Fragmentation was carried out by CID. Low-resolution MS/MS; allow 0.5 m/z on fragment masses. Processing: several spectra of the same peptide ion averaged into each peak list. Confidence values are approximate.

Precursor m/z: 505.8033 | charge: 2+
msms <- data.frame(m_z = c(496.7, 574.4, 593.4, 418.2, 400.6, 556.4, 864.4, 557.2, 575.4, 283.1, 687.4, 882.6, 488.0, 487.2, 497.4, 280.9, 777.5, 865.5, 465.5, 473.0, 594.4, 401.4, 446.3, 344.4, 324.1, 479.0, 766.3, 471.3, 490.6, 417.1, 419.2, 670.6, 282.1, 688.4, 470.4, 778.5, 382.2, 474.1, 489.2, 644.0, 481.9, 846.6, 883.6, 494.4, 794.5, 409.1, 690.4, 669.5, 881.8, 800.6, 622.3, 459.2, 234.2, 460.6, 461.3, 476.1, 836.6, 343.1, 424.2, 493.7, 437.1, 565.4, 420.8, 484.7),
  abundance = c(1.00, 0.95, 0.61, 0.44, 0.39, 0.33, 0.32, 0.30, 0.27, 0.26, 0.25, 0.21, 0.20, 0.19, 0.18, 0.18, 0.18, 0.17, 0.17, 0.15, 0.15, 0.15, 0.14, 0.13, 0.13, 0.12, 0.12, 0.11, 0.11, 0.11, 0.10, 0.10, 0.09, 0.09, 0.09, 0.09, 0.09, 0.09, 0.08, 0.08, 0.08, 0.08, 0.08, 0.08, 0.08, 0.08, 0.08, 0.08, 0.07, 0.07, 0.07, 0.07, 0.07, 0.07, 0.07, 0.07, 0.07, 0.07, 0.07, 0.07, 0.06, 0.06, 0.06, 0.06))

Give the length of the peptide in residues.
9 residues long.

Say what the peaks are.
234.2 (y2 +SK), 418.2 (y4 +PS), 574.4 (y5 +R), 687.4 (y6 +I), 344.4 (y6++), 800.6 (y7 +L), 400.6 (y7++), 324.1 (b3 +Q(-17.03)VL), 437.1 (b4 +I), 593.4 (b5 +R), 690.4 (b6 +P), 777.5 (b7 +S), 864.4 (b8 +S), 669.5 (y6-H2O), 846.6 (b8-H2O), 565.4 (a5), 496.7 (precursor-H2O++), 594.4 (b5 iso1), 688.4 (y6 iso1), 778.5 (b7 iso1), 865.5 (b8 iso1)

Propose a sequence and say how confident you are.
Q(-17.03)VLIRPSSK, probability 0.99

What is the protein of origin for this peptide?
Small ribosomal subunit protein uS8A (rps2201, P0CT58), residues 24 to 32; number of other genes with the same peptide: 1.

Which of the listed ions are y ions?
y2, y4, y5, y6 and y7.

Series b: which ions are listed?
b3, b4, b5, b6, b7 and b8.

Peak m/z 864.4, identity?
The m/z 864.4 peak is b8, meaning the first 8 residues (QVLIRPSS), charge 1+.